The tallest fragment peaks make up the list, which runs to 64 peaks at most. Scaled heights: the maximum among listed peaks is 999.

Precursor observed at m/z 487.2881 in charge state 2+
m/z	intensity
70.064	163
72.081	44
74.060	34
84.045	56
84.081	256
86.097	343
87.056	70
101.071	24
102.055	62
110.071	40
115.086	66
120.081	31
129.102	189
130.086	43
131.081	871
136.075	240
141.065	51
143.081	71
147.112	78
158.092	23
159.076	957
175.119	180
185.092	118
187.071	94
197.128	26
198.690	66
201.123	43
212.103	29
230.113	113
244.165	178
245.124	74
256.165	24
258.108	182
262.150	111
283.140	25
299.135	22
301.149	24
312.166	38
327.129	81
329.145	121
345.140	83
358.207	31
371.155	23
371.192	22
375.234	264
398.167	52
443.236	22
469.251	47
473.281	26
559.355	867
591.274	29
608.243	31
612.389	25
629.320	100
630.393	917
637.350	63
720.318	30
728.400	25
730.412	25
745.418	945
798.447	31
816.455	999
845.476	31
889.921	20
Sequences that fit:
  KYEIPVPK | 50%
Peak annotations: 70.064 (P immonium) | 72.081 (V immonium) | 84.045 (E-H2O immonium) | 84.081 (K-NH3 immonium) | 86.097 (L/I immonium) | 102.055 (E immonium) | 129.102 (y1-H2O) | 130.086 (y1-NH3) | 136.075 (Y immonium) | 147.112 (y1) | 244.165 (y2) | 730.412 (b6) | 845.476 (y7)
Probably co-isolated: SAADAAILSR/2 at m/z 487.77, with 159.076 (b2) | 175.119 (y1) | 230.113 (b3) | 262.150 (y2) | 345.140 (b4) | 375.234 (y3) | 559.355 (y5) | 630.393 (y6) | 745.418 (y7) | 816.455 (y8)

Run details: The sample comes from Schistosoma mansoni. Sample details: material: esophageal fragment of adult worm; time: adult, 45 days after mouse infection. The protease used was trypsin. The peptides were measured on Q Exactive HF.